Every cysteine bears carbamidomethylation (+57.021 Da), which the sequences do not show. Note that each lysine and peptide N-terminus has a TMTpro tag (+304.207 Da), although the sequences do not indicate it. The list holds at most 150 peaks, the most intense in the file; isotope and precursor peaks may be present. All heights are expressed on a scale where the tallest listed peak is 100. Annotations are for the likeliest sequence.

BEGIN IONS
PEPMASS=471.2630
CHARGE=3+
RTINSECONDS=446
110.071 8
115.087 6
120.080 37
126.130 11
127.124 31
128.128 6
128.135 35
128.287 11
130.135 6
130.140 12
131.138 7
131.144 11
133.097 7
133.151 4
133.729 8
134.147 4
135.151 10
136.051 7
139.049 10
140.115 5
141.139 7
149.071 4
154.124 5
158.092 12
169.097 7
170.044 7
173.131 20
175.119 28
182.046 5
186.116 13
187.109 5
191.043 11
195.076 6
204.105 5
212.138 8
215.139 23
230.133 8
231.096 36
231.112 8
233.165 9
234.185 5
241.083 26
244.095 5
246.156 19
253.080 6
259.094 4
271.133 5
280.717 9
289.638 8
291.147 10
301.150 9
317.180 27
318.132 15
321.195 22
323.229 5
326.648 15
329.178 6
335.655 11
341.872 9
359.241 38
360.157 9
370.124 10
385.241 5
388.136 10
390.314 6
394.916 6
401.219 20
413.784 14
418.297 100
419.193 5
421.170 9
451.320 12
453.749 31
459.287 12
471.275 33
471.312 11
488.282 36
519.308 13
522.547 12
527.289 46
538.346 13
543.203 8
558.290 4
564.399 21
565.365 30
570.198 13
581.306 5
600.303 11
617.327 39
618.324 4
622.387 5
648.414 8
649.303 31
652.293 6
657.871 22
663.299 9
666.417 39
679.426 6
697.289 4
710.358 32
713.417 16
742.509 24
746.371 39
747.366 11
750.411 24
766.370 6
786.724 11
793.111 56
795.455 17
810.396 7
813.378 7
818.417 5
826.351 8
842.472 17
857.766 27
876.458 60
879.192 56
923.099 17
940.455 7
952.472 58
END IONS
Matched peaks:
120.08,imm F
126.13,tag reporter
127.12,tag reporter
128.13,tag reporter
128.14,tag reporter
130.14,tag reporter
130.14,tag reporter
131.14,tag reporter
131.14,tag reporter
133.15,tag reporter
134.15,tag reporter
135.15,tag reporter
158.09,y1-NH3
175.12,y1
246.16,y2
359.24,y3
370.12,internal EEE-H2O
388.14,internal EEE
418.30,b1
488.28,y4
565.37,b2
600.30,y5-NH3
617.33,y5
648.41,b3-H2O
666.42,b3
746.37,y6
795.46,b4
Assignment: LFTEEELAR 99%
Modifications: only the fixed ones | Calculated monoisotopic mass: 1410.7679 Da | Precursor error: -0.5 ppm | Matched intensity: 32% | Protein's organism: Homo sapiens | Measured neutral mass: 1410.767 Da | Order not fixed by the main ion series: none

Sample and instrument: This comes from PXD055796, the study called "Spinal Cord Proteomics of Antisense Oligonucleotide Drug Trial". Species sampled: Homo sapiens. Experimental condition: run type: fraction series; material: spinal cord tissue; extract: high-pH reversed-phase peptide fraction; fraction: 62. Digestion enzyme: trypsin. Data were collected with HCD fragmentation on Orbitrap Astral.